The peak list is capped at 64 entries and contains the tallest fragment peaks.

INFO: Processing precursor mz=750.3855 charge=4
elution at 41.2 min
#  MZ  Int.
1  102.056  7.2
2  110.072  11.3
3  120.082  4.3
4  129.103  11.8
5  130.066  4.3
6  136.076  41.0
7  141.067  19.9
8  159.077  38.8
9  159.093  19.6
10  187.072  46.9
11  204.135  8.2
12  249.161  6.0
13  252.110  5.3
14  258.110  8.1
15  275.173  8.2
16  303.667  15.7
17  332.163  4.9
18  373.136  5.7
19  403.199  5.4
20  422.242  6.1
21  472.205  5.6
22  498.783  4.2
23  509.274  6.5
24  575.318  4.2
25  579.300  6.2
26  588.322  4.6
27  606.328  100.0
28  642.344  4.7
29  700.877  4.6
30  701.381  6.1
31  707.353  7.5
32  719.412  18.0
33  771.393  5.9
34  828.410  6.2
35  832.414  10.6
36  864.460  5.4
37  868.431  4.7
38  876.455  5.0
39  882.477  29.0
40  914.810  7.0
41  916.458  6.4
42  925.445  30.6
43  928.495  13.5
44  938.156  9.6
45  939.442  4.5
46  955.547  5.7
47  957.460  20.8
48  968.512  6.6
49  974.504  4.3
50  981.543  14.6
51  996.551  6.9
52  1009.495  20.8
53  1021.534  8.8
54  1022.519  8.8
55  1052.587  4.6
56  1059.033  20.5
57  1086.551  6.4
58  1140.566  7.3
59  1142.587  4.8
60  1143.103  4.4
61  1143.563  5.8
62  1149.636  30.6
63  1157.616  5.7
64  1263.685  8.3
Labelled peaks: 102.056 [Imm-E], 110.072 [Imm-H], 120.082 [Imm-F], 129.103 [y1-H2O], 136.076 [Imm-Y], 159.077 [a2], 159.093 [Imm-W], 187.072 [b2], 204.135 [y2], 252.110 [internal HN], 258.110 [b3], 275.173 [y3], 303.667 [y6(2+)], 332.163 [internal PSF], 373.136 [b4], 403.199 [internal PSFA], 422.242 [y4], 472.205 [b5], 509.274 [y5], 575.318 [y11(2+)], 588.322 [y6-H2O], 606.328 [y6], 700.877 [y13(2+)], 701.381 [y13(2+) 13C], 719.412 [y7], 828.410 [b8], 864.460 [y16(2+)], 868.431 [b16(2+)], 882.477 [y8], 925.445 [b17(2+)], 928.495 [y18(2+)], 938.156 [y26(3+)], 939.442 [b9-H2O], 957.460 [b9], 981.543 [y9], 1009.495 [b19(2+)], 1021.534 [y19(2+)], 1052.587 [y10], 1059.033 [b20(2+)], 1140.566 [b21(2+)], 1142.587 [y21(2+)], 1149.636 [y11], 1263.685 [y12]
Best match: GEADVDKLEWGALN[+0.9840]VHNPAVYLPSFAGK
How sure: 95%
Modifications: deamidation on N14
Monoisotopic mass: 2997.4872 Da
Precursor mass error: +8.5 ppm
Bond coverage: 21 of 27
Protein match: 4Fe-4S dicluster domain-containing protein (C3Y92_00575, A0A4V0YQC4)
Order not shown by the fragments: G1-E2, D6-K7, G11-A12, L13-V15, G27-K28

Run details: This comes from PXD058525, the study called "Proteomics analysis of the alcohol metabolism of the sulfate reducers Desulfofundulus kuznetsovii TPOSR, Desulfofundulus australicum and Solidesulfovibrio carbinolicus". Sample conditions: material: cells; genotype: wild type; treatment: electron donor: methanol; dose: 20 mM; medium: sulfate basal medium with cobalt and vitamin B12; time: mid-exponential phase. The enzyme used for digestion was trypsin. Data were collected with HCD fragmentation on Orbitrap Exploris 480.